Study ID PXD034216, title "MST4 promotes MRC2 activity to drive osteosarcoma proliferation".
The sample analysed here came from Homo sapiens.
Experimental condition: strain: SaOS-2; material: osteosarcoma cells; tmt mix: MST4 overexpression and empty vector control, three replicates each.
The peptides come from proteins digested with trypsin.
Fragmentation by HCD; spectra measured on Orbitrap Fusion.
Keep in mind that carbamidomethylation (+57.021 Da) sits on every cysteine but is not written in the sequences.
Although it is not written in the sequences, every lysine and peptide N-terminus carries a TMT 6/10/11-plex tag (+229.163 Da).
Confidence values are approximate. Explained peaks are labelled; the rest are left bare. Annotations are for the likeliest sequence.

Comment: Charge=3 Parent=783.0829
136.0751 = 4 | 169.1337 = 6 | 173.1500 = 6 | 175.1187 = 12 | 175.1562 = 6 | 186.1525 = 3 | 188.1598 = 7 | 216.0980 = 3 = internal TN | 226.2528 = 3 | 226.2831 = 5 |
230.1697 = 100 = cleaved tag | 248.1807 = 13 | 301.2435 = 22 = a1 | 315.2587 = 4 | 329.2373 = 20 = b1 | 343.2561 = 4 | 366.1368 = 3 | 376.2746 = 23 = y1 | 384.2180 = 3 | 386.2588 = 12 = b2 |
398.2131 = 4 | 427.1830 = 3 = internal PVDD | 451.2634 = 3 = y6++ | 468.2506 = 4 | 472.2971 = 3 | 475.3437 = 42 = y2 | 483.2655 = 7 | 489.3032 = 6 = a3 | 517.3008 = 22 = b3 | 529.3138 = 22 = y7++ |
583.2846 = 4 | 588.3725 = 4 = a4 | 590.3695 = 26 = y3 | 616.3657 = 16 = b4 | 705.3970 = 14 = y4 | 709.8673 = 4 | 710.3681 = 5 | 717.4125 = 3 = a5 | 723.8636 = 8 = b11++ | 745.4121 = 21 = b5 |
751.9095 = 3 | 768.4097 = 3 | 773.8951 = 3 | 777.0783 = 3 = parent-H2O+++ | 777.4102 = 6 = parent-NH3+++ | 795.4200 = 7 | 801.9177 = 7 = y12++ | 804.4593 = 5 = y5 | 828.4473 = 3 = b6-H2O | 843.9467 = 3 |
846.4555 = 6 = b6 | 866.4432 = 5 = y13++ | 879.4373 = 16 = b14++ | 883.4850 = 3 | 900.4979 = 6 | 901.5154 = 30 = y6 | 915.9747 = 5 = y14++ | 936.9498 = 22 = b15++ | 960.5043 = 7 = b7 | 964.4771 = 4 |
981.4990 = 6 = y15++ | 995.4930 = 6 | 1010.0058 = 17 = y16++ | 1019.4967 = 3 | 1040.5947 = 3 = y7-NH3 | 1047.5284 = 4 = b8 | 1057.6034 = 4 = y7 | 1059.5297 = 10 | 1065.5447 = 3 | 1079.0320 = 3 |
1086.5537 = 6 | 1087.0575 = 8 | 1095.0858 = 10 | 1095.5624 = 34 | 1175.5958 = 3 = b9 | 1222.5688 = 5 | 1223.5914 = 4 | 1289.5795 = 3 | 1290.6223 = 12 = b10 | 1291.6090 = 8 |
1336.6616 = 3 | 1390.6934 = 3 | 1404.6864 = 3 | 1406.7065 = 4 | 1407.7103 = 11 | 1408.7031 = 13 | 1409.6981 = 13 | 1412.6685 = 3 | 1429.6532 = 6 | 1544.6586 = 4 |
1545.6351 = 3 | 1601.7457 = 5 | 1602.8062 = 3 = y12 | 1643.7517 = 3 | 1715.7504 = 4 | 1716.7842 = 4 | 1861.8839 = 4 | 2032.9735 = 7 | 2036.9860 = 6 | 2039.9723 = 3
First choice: VGMVETNSQDRPVDDVK (very strong, 99%)
Theoretical neutral mass: 2346.2255 Da
Error: +0.6 ppm
Share of listed intensity explained: 61%
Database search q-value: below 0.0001
Source protein: Peptidyl-prolyl cis-trans isomerase-like 1 (PPIL1, Q9Y3C6)
Residues: 142-158
Stretches of unproven order: none